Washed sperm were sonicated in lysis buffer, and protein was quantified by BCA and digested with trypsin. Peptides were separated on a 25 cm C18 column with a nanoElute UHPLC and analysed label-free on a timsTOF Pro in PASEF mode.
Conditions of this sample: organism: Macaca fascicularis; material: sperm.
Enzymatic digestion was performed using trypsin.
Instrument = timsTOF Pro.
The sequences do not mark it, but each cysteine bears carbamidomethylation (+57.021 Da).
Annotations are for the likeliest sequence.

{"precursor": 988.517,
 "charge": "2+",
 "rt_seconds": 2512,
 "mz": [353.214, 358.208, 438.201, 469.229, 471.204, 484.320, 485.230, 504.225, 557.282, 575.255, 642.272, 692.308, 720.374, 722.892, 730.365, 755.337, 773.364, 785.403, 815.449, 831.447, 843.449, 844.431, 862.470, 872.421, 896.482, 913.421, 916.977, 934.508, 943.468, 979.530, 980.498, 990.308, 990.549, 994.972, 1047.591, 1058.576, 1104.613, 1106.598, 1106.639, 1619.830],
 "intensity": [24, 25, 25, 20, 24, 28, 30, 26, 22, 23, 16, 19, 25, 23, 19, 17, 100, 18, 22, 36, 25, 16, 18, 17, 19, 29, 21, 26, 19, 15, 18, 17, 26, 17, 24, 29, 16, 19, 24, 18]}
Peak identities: [(358.208, "y4"), (720.374, "y7 +PHQ"), (934.508, "y9 +TL"), (1047.591, "y10 +L"), (1104.613, "y11 +G"), (773.364, "b8"), (642.272, "b7-H2O")]
Sequence: SVEESAGLVGLTLPHQPGGK
Estimated probability: 0.90
Explained intensity: 24%
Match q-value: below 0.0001
Precursor neutral mass: 1975.019 Da